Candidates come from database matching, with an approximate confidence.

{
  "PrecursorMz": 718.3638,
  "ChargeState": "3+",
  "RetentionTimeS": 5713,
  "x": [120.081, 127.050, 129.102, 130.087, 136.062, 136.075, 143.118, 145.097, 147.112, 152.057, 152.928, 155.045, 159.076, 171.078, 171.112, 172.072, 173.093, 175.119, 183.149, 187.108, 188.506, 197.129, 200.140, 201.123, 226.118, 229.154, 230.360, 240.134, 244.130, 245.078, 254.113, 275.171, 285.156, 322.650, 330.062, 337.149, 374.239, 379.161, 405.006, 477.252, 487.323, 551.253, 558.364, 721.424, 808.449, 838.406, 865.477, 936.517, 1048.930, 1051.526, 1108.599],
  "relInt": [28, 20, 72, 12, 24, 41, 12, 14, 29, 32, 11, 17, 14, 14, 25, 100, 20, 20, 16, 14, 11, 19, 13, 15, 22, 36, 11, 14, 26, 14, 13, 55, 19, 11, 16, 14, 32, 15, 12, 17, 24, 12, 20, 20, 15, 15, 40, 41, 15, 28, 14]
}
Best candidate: GNIGTEDKTETAAGSYALVGAK - 99%
Calculated monoisotopic mass: 2152.0648 Da
Error: +2.2 ppm
Intensity explained: 62%
Bond coverage: 12 of 21
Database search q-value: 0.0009
Protein match: Amidase, putative (AFUA_5G10490, Q4WV20)
Protein positions: 177-198
Measured neutral mass: 2152.070 Da
Order taken from the database: G1-N2, G4-E10, T11-A12, G20-A21
Fragment annotation: 129.10 (y1-H2O), 130.09 (y1-NH3), 136.08 (immonium Y), 143.12 (int. IG-CO), 145.10 (int. TA-CO), 147.11 (y1), 155.05 (b2-NH3), 159.08 (int. GT), 171.11 (int. IG), 172.07 (b2), 173.09 (int. TA), 200.14 (y2-H2O), 201.12 (y2-NH3), 244.13 (int. DK), 245.08 (int. ED), 275.17 (y3), 285.16 (b3), 374.24 (y4), 379.16 (int. AGSY), 487.32 (y5), 558.36 (y6), 721.42 (y7), 808.45 (y8), 865.48 (y9), 936.52 (y10), 1108.60 (y12)

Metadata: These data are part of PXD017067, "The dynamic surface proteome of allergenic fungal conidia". Recorded for this sample: strain: CEA10; material: resting conidia. The digestion used trypsin. Acquired on Q Exactive.